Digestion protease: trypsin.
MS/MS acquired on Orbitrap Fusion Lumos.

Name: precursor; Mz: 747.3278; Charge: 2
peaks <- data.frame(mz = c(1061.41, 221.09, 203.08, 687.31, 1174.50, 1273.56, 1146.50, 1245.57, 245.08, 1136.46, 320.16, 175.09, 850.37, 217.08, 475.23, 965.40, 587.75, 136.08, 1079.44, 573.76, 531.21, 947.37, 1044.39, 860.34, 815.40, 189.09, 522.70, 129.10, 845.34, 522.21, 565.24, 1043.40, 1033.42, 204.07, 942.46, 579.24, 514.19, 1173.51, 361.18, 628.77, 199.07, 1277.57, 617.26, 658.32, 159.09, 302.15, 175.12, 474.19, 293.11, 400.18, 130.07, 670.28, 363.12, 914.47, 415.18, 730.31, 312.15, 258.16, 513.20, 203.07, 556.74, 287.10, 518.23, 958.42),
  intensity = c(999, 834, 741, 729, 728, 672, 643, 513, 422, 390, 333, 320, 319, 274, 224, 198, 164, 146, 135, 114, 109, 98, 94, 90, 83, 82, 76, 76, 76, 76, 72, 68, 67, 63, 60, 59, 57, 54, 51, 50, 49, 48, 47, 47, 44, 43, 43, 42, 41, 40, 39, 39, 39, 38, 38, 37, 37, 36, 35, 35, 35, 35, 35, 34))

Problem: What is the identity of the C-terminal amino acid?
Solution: Tryptophan, written W.

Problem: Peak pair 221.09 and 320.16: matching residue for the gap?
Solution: The spacing comes out at 99.07. That corresponds to valine (V), residue mass 99.07.

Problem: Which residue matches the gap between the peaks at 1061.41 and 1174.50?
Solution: The gap equals 113.09 and corresponds to leucine or isoleucine (L/I), which has a residue mass of 113.08.

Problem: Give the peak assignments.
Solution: 221.09 = y1, 320.16 = y2, 1277.57 = y10, 217.08 = b2, 617.26 = b5, 860.34 = b7, 947.37 = b8, 474.19 = b8²⁺, 1061.41 = b9, 531.21 = b9²⁺, 1174.50 = b10, 587.75 = b10²⁺, 1273.56 = b11, 203.08 = y1-H2O, 302.15 = y2-H2O, 199.07 = b2-H2O, 1043.40 = b9-H2O, 1044.39 = b9-NH3, 522.21 = b9-H2O²⁺, 522.70 = b9-NH3²⁺, 579.24 = b10-NH3²⁺, 628.77 = b11-NH3²⁺, 189.09 = a2, 1033.42 = a9, 1146.50 = a10, 1245.57 = a11, 245.08 = ED internal, 159.09 = immonium W

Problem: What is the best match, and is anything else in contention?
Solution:
1. SEDERENSNIVW(ox) [0.90]

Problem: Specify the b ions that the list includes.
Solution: b2, b5, b7, b8, b9, b10 and b11.